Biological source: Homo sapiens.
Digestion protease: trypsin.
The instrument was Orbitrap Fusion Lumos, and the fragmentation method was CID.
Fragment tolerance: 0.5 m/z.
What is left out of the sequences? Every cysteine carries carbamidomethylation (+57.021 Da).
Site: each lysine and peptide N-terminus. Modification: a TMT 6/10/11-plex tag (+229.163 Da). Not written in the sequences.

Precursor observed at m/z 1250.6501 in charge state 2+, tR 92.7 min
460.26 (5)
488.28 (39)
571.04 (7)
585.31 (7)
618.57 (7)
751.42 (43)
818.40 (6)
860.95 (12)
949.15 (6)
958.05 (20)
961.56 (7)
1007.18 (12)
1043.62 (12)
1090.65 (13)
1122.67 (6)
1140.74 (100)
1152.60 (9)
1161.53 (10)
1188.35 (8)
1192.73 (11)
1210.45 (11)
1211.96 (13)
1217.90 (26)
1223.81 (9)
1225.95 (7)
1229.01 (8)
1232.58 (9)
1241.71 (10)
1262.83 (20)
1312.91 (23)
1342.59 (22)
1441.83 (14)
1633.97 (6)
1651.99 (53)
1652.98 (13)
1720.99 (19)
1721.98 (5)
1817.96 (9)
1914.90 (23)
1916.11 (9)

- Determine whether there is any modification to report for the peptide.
  Yes. Mods: phosphorylation on S5.

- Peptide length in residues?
  18 residues long.

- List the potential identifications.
  * EEPPS[Phospho]PIEATPPQSLLEK | very strong, 99%

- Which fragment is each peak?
  1140.74	y_8
1651.99	y_13
751.42	b_5-98
488.28	b_2
1312.91	y_10
1342.59	b_10-18
958.05	y_16-98^2+
1720.99	y_14-98
1441.83	y_11
1652.98	y_13 isotope
1090.65	b_8-98
860.95	y_14-98^2+
1007.18	y_16^2+
1043.62	y_7
1161.53	b_9-98
1223.81	y_9-18
1817.96	y_15-98
961.56	b_7-98
618.57	y_3
585.31	b_3
1633.97	y_13-18
1122.67	y_8-18
460.26	a_2
1721.98	y_14-98 isotope